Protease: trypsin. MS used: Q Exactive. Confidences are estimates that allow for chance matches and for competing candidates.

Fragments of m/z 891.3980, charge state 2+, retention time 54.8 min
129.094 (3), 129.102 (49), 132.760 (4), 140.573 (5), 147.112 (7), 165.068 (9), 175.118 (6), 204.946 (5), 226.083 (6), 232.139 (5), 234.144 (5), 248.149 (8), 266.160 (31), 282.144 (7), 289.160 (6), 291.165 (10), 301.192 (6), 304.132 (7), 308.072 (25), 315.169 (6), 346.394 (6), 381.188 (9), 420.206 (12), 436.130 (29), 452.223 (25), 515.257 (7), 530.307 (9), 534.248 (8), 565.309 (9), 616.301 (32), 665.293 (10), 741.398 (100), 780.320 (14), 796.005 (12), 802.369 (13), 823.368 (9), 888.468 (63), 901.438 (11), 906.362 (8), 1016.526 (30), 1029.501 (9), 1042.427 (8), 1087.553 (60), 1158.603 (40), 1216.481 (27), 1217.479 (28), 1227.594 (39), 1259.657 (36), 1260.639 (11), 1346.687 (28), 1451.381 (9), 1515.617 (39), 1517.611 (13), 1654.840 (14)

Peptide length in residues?
Length: 16 residues.

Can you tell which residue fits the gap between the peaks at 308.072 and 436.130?
The gap equals 128.058 and corresponds to glutamine (Q), which has a residue mass of 128.059.

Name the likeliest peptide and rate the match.
M(ox)C(cam)QSTAAQFPNAVQGR (90%)

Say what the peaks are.
175.12 [y1] | 232.14 [y2] | 308.07 [b2] | 436.13 [b3] | 530.31 [y5] | 741.40 [y7] | 888.47 [y8] | 1016.53 [y9] | 1087.55 [y10] | 1158.60 [y11] | 1259.66 [y12] | 1346.69 [y13]
Probably mixed in: HKDAISSFDDMNEGSK (2+, m/z 890.89): 147.11 [y1] | 234.14 [y2] | 266.16 [b2] | 291.17 [y3] | 381.19 [b3] | 420.21 [y4] | 452.22 [b4] | 534.25 [y5] | 565.31 [b5] | 665.29 [y6] | 780.32 [y7] | 1216.48 [y11] | 1515.62 [y14]